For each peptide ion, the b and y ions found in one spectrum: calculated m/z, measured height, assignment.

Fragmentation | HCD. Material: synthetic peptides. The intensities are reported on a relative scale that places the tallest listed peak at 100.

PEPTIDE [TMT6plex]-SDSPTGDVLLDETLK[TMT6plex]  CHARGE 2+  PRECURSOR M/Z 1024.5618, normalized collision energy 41
317.20, 16 = b1
376.28, 51 = y1
432.23, 100 = b2
489.36, 21 = y2
519.26, 31 = b3
590.41, 22 = y3
616.31, 3 = b4
717.36, 8 = b5
719.45, 30 = y4
774.38, 6 = b6
834.48, 16 = y5
889.41, 79 = b7
947.56, 12 = y6
988.48, 25 = b8
1060.65, 10 = y7
1101.56, 17 = b9
1159.71, 8 = y8
1214.65, 4 = b10
1329.67, 11 = b11
1331.76, 3 = y10
1458.72, 4 = b12
1529.86, 4 = y12
1559.76, 2 = b13
1616.89, 3 = y13

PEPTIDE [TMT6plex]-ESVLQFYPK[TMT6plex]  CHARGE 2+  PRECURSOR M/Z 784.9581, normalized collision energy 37
359.21, 22 = b1
376.28, 17 = y1
446.24, 33 = b2
473.33, 100 = y2
545.31, 42 = b3
636.39, 21 = y3
658.40, 34 = b4
783.46, 14 = y4
786.46, 50 = b5
911.52, 9 = y5
933.52, 32 = b6
1024.60, 9 = y6
1096.59, 16 = b7
1123.67, 2 = y7
1210.70, 5 = y8

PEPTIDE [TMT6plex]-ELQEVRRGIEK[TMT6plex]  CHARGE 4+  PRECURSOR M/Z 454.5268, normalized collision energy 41
359.21, 100 = b1
362.90, 42 = y7+++
376.28, 44 = y1
380.89, 6 = b7+++
399.90, 3 = b8+++
416.27, 10 = y5++
437.60, 2 = b9+++
472.30, 53 = b2
480.61, 4 = b10+++
486.30, 25 = y10+++
492.79, 5 = b6++
505.32, 40 = y2
543.85, 2 = y7++
599.35, 5 = b8++
600.36, 45 = b3
618.40, 5 = y3
675.42, 14 = y4
720.41, 12 = b10++
728.94, 2 = y10++
729.40, 26 = b4
828.47, 2 = b5

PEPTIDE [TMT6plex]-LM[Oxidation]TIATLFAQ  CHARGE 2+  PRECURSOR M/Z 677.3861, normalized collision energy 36
147.08, 100 = y1
218.11, 62 = y2
343.25, 8 = b1
365.18, 7 = y3
490.29, 7 = b2
591.34, 20 = b3
704.42, 31 = b4
775.46, 33 = b5
876.51, 65 = b6
989.59, 36 = b7
1136.66, 11 = b8
1207.70, 4 = b9

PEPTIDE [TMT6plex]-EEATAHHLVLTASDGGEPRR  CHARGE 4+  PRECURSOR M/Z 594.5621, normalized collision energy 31
175.12, 17 = y1
214.64, 22 = y3++
336.18, 76 = y6++
428.27, 9 = y3
434.72, 20 = b6++
437.21, 2 = y8++
472.73, 4 = y9++
488.26, 4 = b2
503.27, 100 = y14+++
523.25, 20 = y10++
548.96, 9 = y15+++
559.29, 15 = b3
559.79, 39 = b8++
572.64, 7 = y16+++
579.80, 41 = y11++
587.97, 4 = b15+++
609.33, 28 = b9++
629.33, 87 = y12++
660.34, 13 = b4
665.87, 13 = b10++
671.36, 15 = y6
685.87, 93 = y13++
716.39, 7 = b11++
731.38, 46 = b5
734.38, 9 = b19+++
754.40, 39 = y14++
852.94, 24 = b14++
868.44, 70 = b6
974.48, 7 = b17++

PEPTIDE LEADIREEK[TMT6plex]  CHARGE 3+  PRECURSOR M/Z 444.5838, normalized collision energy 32
243.13, 10 = b2
253.16, 1 = y2++
376.28, 4 = y1
395.73, 3 = y4++
452.28, 100 = y5++
505.32, 3 = y2
509.79, 9 = y6++
545.31, 60 = y7++
609.83, 56 = y8++
634.36, 5 = y3

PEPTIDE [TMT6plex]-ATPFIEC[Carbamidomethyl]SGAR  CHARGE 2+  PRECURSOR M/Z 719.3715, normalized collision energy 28
175.12, 26 = y1
246.16, 1 = y2
301.21, 64 = b1
303.18, 4 = y3
390.21, 5 = y4
402.26, 100 = b2
518.75, 5 = y9++
550.24, 32 = y5
569.27, 8 = y10++
646.38, 15 = b4
679.28, 10 = y6
759.46, 21 = b5
792.37, 6 = y7
888.50, 23 = b6
939.44, 4 = y8
1036.49, 63 = y9
1048.53, 5 = b7
1137.54, 25 = y10
1263.62, 9 = b10

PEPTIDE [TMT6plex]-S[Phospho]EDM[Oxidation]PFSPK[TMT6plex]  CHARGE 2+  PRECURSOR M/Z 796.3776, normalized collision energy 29
376.28, 14 = y1
397.17, 16 = b1
473.33, 100 = y2
526.21, 5 = b2
560.36, 37 = y3
641.24, 65 = b3
707.43, 4 = y4
788.27, 22 = b4
804.48, 64 = y5
951.52, 28 = y6
1032.39, 4 = b6
1066.54, 3 = y7
1119.43, 2 = b7
1195.59, 3 = y8

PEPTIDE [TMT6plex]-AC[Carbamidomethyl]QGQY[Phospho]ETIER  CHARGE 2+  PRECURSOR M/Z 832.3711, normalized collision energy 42
175.12, 100 = y1
301.21, 42 = b1
304.16, 19 = y2
324.17, 6 = y5++
417.25, 12 = y3
461.24, 33 = b2
509.72, 2 = y7++
518.29, 23 = y4
589.30, 25 = b3
646.32, 18 = b4
647.34, 7 = y5
774.38, 41 = b5
890.37, 3 = y6
1017.41, 8 = b6
1018.42, 3 = y7
1075.45, 8 = y8
1146.45, 7 = b7
1247.50, 2 = b8

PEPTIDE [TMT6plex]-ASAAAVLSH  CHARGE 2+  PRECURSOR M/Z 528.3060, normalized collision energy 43
156.08, 66 = y1
243.11, 19 = y2
301.21, 7 = b1
356.19, 2 = y3
388.24, 8 = b2
459.28, 22 = b3
530.31, 61 = b4
601.35, 100 = b5
700.42, 37 = b6
813.50, 6 = b7

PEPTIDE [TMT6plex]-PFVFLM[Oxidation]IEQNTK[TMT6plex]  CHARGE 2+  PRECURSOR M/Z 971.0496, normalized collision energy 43
327.22, 5 = b1
376.28, 48 = y1
474.29, 100 = b2
477.32, 25 = y2
573.36, 94 = b3
591.37, 21 = y3
719.42, 21 = y4
720.43, 73 = b4
833.51, 38 = b5
848.47, 16 = y5
961.55, 9 = y6
980.55, 3 = b6